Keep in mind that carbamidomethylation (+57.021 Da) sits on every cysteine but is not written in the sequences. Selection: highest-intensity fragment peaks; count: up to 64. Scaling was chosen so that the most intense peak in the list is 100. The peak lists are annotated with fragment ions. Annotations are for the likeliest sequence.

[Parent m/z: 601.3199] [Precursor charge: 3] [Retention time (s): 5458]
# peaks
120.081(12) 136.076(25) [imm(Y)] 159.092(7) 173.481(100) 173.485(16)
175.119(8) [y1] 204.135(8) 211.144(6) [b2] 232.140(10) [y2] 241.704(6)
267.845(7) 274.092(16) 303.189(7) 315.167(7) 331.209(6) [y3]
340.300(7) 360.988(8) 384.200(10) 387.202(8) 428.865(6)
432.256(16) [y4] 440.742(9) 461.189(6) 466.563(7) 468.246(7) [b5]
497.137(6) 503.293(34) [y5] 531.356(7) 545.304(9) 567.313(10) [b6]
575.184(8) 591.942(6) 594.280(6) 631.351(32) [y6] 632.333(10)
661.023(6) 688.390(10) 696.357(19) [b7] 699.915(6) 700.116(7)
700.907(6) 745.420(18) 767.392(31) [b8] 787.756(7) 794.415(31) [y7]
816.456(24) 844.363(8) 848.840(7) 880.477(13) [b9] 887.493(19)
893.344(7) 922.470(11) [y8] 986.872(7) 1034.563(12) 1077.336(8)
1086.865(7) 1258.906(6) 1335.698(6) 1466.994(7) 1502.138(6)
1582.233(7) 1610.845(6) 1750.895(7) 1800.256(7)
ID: PLEGAVEALQYQATVGR
ID confidence: 99%
Elemental formula: C79H128N22O26
Error: +0.5 ppm
Bond coverage: 13 of 16
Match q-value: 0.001
Protein match: Enoyl reductase (ER) domain-containing protein (CHLRE_11g476550v5, A8J6Y3)
Position in protein: 323-339
Taxon: Chlamydomonas reinhardtii
Measured neutral mass: 1800.938 Da
Order taken from the database: P1-L2, E3-A5

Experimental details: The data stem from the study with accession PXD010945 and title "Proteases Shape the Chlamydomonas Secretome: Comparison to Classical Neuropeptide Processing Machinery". Organism: Chlamydomonas reinhardtii. The sample: material: soluble secretome of mating gametes; extract: SDS-PAGE gel slice, tryptic digest. Enzyme used for proteolysis: trypsin. Peptides were fragmented with HCD and the spectra were recorded on Orbitrap Fusion.